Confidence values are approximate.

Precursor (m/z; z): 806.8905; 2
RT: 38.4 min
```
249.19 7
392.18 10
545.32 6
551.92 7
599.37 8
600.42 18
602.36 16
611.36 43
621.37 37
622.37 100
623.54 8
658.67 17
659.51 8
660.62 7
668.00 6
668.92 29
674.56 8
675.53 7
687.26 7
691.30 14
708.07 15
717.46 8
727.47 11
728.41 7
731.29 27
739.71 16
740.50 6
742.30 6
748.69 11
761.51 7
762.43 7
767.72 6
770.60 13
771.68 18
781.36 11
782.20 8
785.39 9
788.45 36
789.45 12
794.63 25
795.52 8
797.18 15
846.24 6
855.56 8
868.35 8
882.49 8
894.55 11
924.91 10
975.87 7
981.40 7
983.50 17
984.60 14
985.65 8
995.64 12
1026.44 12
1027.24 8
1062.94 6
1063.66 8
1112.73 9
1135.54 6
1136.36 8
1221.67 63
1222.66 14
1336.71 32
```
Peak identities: 249.19 -> a2 | 392.18 -> b3 | 545.32 -> y5 | 600.42 -> b5-H2O | 611.36 -> y11²⁺ | 668.92 -> y12²⁺ | 674.56 -> y6 | 691.30 -> a6 | 731.29 -> y7 | 882.49 -> b7 | 894.55 -> y8 | 995.64 -> y9 | 1221.67 -> y11 | 1222.66 -> y11 isotope | 1336.71 -> y12
Possible identities:
#1 YLDPETYGEVGEIK | 99%
Monoisotopic mass: 1611.7668 Da | Precursor error: -0.2 ppm | Bond coverage: 7 of 13 | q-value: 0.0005 | Source protein: Acetylglutamate kinase (argB, P68729) | Protein's organism: Bacillus subtilis | Measured neutral mass: 1611.766 Da | Residues whose order the peaks leave open: Y1-L2, P4-E5, V10-K14

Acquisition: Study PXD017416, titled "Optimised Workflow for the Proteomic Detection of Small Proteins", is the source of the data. The sample was taken from Bacillus subtilis subsp. subtilis str. 168. Sample details: strain: 168 trp+; material: cells (intracellular proteins); extract: Lys-C digest; method: LTQ Orbitrap Elite, CID. Acquired with CID fragmentation. Fragment tolerance: 0.5 m/z.